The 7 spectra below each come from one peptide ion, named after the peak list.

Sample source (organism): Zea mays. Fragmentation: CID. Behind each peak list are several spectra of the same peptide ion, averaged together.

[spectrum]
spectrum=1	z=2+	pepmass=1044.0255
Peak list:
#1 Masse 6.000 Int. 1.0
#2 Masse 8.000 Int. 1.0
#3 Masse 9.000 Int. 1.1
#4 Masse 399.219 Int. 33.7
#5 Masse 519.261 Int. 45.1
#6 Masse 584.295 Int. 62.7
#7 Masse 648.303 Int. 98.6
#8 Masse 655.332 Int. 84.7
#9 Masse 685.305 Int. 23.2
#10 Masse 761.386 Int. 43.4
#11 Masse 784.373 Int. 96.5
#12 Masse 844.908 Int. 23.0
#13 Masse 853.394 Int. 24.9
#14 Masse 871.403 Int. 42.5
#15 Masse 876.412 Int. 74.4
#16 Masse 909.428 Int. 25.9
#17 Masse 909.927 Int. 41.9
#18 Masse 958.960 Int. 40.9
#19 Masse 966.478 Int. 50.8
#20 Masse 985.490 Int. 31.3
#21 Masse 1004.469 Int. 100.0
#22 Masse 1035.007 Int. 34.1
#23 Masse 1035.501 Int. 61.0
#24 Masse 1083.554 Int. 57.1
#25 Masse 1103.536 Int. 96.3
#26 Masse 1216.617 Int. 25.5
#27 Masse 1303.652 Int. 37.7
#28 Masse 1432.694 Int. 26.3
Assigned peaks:
519.261 → y4
648.303 → y5 +E
761.386 → y6 +I
876.412 → y7 +D
1004.469 → y8 +Q
1103.536 → y9 +V
1216.617 → y10 +I
1303.652 → y11 +S
1432.694 → y12 +E
844.908 → y15^2+ +GQA
909.428 → y16^2+ +E
958.960 → y17^2+ +V
399.219 → b4
584.295 → b6 +GQ
655.332 → b7 +A
784.373 → b8 +E
871.403 → b9 +S
1083.554 → b11 +IV
853.394 → b9-H2O
966.478 → b10-H2O
1035.007 → prec-H2O^2+
1035.501 → prec-NH3^2+
909.927 → y16^2+ M+1
Best candidate: VAVEGQAESIVQDIENMVR [0.99]
Formula: C87H147N25O32S

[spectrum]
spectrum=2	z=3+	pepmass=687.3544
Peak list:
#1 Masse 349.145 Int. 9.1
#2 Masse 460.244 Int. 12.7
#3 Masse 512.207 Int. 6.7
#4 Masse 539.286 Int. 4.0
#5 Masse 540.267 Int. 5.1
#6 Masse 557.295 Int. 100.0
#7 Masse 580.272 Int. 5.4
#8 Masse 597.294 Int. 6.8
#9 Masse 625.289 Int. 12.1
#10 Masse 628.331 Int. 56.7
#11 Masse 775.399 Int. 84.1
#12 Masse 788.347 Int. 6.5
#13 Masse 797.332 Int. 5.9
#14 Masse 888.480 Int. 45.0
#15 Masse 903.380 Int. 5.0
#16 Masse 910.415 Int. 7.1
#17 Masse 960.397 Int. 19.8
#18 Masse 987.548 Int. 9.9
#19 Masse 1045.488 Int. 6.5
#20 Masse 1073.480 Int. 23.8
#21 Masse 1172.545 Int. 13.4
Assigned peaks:
460.244 → y4
557.295 → y5 +P
628.331 → y6 +A
775.399 → y7 +F
888.480 → y8 +L
987.548 → y9 +V
349.145 → b3 +YGQ
512.207 → b4 +Y
625.289 → b5 +L
788.347 → b6 +Y
903.380 → b7 +D
960.397 → b8 +G
1073.480 → b9 +L
1172.545 → b10 +V
539.286 → y5-H2O
540.267 → y5-NH3
597.294 → a5
1045.488 → a9
Best candidate: YGQYLYDGLVLFAPSTPR [0.99]
Formula: C98H142N22O27

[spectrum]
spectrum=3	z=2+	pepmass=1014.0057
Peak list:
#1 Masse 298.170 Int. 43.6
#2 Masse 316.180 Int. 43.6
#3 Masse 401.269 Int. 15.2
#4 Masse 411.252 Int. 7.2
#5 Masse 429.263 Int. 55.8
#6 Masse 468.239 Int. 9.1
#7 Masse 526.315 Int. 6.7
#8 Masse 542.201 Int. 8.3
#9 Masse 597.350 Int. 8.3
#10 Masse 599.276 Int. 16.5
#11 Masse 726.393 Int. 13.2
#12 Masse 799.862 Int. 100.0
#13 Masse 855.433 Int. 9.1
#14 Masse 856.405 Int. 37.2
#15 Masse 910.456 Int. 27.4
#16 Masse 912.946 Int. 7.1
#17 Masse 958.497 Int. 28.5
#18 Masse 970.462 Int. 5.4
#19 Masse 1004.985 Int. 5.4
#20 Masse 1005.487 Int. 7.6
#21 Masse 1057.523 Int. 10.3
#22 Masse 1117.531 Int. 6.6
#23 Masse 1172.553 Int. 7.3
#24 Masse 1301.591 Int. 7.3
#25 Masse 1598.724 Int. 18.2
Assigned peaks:
468.239 → y4
599.276 → y5 +M
910.456 → y8 +PTI
1057.523 → y9 +F
1172.553 → y10 +D
1301.591 → y11 +E
1598.724 → y14 +PAE
799.862 → y14^2+
856.405 → y15^2+ +L
912.946 → y16^2+ +I
316.180 → b3 +TTI
429.263 → b4 +L
526.315 → b5 +P
597.350 → b6 +A
726.393 → b7 +E
855.433 → b8 +E
970.462 → b9 +D
1117.531 → b10 +F
298.170 → b3-H2O
411.252 → b4-H2O
401.269 → a4
1004.985 → prec-H2O^2+
1005.487 → prec-NH3^2+
542.201 → PAEED internal
Best candidate: TTILPAEEDFPTIMSSFK [0.99]
Formula: C92H143N19O30S

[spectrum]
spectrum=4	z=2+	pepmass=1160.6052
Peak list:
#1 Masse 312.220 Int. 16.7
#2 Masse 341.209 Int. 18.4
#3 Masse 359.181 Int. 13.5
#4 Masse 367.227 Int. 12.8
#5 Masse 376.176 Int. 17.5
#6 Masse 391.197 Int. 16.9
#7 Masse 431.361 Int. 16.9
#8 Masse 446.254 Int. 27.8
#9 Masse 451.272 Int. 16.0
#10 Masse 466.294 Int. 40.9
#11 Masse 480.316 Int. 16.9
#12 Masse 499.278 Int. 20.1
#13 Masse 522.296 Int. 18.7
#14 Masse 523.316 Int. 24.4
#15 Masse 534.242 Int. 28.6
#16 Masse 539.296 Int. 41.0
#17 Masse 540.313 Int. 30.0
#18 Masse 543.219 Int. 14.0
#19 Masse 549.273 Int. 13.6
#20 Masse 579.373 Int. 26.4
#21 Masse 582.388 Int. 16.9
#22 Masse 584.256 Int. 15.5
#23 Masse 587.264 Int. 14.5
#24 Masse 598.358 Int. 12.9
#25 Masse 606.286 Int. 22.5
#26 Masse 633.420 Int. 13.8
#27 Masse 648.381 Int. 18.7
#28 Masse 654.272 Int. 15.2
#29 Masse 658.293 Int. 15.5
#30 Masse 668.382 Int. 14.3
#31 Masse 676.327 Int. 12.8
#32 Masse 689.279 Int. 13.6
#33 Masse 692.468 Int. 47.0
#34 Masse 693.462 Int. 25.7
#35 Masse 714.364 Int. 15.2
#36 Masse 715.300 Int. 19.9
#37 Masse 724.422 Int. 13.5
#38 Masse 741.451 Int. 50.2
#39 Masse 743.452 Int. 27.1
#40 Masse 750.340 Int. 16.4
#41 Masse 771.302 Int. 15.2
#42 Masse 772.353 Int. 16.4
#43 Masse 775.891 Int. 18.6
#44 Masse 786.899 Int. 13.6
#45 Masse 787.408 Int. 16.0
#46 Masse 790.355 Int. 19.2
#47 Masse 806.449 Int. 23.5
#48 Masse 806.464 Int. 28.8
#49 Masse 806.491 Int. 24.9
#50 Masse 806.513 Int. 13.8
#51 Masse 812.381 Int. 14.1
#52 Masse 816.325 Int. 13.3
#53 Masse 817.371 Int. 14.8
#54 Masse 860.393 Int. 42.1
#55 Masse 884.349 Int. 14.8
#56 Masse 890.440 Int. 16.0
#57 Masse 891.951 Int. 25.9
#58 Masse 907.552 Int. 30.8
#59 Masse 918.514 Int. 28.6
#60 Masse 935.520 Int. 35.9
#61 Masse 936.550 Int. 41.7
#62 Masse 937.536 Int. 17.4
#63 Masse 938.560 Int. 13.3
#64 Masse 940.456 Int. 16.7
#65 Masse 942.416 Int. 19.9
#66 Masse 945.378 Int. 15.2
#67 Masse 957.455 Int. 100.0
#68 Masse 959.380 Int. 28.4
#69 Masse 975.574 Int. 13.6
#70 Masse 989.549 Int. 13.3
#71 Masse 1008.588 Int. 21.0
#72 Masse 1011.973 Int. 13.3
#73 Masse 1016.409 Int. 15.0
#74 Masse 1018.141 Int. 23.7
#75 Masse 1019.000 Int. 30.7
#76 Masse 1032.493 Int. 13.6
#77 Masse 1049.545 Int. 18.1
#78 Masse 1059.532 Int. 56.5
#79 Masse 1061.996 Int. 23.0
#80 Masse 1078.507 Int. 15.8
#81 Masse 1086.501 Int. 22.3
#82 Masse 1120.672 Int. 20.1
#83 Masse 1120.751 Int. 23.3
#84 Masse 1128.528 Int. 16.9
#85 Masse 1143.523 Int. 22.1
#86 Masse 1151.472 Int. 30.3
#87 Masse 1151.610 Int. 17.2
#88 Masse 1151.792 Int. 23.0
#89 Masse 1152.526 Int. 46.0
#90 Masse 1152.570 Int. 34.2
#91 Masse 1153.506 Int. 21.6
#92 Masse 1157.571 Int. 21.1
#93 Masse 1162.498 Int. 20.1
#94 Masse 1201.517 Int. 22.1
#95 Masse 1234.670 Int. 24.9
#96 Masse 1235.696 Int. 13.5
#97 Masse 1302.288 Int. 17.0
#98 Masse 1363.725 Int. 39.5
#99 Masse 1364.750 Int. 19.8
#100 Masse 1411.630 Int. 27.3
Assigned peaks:
376.176 → y3 +NDK
534.242 → y5 +TG
676.327 → y7 +AA
860.393 → y9 +PS
957.455 → y10 +P
1086.501 → y11 +E
1201.517 → y12 +D
367.227 → b4
466.294 → b5 +V
579.373 → b6 +L
692.468 → b7 +I
806.513 → b8 +N
935.520 → b9 +E
1234.670 → b12 +ALD
1363.725 → b13 +E
587.264 → y6-H2O
658.293 → y7-H2O
918.514 → b9-NH3
989.549 → b10-NH3
907.552 → a9
1151.610 → prec-H2O^2+
312.220 → VVL internal
341.209 → LIN internal
480.316 → PAVVL internal
693.462 → b7 M+1
1364.750 → b13 M+1
Best candidate: VPAVVLINEALDEPPSAATGNDK [0.98]
Formula: C101H166N26O36

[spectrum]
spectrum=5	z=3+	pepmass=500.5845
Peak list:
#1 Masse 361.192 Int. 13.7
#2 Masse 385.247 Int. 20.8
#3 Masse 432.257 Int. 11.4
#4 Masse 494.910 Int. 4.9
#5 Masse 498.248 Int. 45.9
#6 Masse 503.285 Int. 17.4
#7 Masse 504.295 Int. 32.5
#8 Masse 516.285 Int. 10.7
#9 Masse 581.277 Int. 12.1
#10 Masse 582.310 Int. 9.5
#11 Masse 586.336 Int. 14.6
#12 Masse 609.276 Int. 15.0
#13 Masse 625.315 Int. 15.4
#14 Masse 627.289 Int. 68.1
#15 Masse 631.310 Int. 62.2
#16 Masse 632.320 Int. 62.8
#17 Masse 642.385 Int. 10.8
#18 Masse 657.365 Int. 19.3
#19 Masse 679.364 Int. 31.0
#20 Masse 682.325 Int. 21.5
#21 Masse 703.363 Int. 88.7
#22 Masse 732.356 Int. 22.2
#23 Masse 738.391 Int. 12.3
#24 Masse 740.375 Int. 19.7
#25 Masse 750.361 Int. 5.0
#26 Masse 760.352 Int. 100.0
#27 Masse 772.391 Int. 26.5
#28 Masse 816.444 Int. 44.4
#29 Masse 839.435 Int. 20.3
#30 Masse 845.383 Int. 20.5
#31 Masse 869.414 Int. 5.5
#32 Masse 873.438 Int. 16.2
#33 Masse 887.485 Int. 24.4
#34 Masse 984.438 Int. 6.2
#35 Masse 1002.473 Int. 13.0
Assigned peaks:
361.192 → y2 +WR
498.248 → y3 +H
627.289 → y4 +E
740.375 → y5 +I
869.414 → y6 +E
984.438 → y7 +D
516.285 → b4
631.310 → b5 +D
760.352 → b6 +E
873.438 → b7 +I
1002.473 → b8 +E
609.276 → y4-H2O
732.356 → a6
750.361 → prec^2+
Best candidate: YRPVDEIEHWR [0.99]
Formula: C68H98N20O19

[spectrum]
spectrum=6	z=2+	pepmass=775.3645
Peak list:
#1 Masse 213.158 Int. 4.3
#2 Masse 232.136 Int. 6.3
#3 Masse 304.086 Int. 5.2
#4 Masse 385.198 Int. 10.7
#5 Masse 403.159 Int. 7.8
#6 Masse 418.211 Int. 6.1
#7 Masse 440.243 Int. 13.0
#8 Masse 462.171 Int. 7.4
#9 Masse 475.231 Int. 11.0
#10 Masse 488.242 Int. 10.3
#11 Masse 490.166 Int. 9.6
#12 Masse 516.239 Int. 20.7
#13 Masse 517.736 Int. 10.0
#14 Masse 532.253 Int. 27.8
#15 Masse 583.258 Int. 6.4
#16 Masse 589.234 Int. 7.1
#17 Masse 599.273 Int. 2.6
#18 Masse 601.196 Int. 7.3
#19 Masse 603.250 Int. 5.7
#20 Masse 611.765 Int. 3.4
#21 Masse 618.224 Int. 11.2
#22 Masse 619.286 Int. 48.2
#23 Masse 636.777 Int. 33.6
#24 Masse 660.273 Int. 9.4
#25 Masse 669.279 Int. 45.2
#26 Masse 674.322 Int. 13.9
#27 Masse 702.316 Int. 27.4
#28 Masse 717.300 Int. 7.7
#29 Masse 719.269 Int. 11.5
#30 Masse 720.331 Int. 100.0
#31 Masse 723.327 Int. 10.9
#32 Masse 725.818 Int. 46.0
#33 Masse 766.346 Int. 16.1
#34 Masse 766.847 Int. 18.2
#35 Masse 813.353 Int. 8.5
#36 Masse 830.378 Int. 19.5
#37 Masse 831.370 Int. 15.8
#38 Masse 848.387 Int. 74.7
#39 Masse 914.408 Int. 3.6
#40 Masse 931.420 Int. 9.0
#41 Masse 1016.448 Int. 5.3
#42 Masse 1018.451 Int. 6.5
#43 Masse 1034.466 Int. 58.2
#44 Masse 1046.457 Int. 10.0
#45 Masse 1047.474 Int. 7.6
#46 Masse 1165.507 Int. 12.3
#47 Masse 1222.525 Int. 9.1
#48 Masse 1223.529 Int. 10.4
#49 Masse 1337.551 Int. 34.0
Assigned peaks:
232.136 → y2 +GR
418.211 → y3 +W
475.231 → y4 +G
532.253 → y5 +G
619.286 → y6 +S
720.331 → y7 +T
848.387 → y8 +Q
1034.466 → y9 +W
517.736 → y9^2+
1165.507 → y10 +M
583.258 → y10^2+
1222.525 → y11 +G
611.765 → y11^2+
1337.551 → y12 +N[Deamidated]
669.279 → y12^2+
725.818 → y13^2+ +L
213.158 → b2 +VL
385.198 → b4 +N[Deamidated]G
516.239 → b5 +M
702.316 → b6 +W
830.378 → b7 +Q
931.420 → b8 +T
1018.451 → b9 +S
831.370 → y8-NH3
1016.448 → y9-H2O
603.250 → y11-NH3^2+
660.273 → y12-H2O^2+
717.300 → y13-NH3^2+
813.353 → b7-NH3
488.242 → a5
674.322 → a6
766.346 → prec-H2O^2+
766.847 → prec-NH3^2+
304.086 → N[Deamidated]GM internal
490.166 → N[Deamidated]GMW internal
1223.529 → y11 M+1
Best candidate: VLN[Deamidated]GMWQTSGGWGR [0.99]
Formula: C68H100N20O20S

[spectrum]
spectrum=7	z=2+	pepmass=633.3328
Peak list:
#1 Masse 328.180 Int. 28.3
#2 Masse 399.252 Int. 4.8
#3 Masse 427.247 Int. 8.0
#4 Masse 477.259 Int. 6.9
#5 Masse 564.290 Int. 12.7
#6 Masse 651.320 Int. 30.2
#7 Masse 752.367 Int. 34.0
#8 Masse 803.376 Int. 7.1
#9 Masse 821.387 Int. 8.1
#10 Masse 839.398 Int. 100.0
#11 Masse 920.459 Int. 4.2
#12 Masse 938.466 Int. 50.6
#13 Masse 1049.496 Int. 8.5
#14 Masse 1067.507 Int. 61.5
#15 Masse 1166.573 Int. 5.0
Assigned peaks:
477.259 → y5
564.290 → y6 +S
651.320 → y7 +S
752.367 → y8 +T
839.398 → y9 +S
938.466 → y10 +V
1067.507 → y11 +E
1166.573 → y12 +V
328.180 → b3 +VVE
427.247 → b4 +V
821.387 → y9-H2O
920.459 → y10-H2O
1049.496 → y11-H2O
399.252 → a4
Best candidate: VVEVSTSSSATAK [0.99]
Formula: C52H92N14O22